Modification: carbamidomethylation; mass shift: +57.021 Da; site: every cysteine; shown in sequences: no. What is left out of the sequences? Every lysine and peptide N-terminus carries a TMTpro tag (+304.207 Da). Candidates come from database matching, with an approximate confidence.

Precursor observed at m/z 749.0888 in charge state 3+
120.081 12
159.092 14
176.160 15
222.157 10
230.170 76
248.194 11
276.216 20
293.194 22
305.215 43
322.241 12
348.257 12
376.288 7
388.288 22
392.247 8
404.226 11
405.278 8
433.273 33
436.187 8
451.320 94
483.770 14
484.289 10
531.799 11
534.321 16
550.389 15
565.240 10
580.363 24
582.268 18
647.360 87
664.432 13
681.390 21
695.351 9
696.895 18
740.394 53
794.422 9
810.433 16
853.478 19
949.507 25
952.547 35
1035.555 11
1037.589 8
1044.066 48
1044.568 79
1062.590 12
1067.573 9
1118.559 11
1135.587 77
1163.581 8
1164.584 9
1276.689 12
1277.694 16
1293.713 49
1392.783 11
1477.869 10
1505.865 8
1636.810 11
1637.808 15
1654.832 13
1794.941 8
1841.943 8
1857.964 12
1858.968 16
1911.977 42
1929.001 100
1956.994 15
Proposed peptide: QTFERLVDVICEK
Confidence: confident, 99%
Also possible: none found
Modifications: only the fixed ones | Molecular formula: C87[13C]14H167N21[15N]4O29S | Calculated monoisotopic mass: 2244.2433 Da | Error: +0.6 ppm | Protein match: Ras-related protein Rab-3A (Rab3a, P63012) | Protein positions: 174-186 | Taxon: Rattus norvegicus
Explained peaks: 451.320 [y1]; 647.360 [b8(2+)]; 740.394 [y3]; 1293.713 [b8]; 305.215 [whole tag]; 952.547 [y5]; 433.273 [b1]; 949.507 [b5-NH3]; 580.363 [y2]; 681.390 [b3]; 853.478 [y4]; 696.895 [b9(2+)]; 810.433 [b4]; 534.321 [b2]; 1277.694 [b8-NH3+i]; 483.770 [b5(2+)]; 120.081 [F immonium]; 1062.590 [b6-NH3]; 1276.689 [b8-NH3]; 531.799 [b6-NH3(2+)]; 1392.783 [b9]; 1477.869 [a10]; 484.289 [internal-RLVD]; 1067.573 [y6]; 405.278 [a1]; 1505.865 [b10]; 1794.941 [b12]

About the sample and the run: This one is from Rattus norvegicus. Sample details: material: whole brain. Enzyme used for proteolysis: trypsin. The instrument was Orbitrap Fusion, and the fragmentation method was HCD.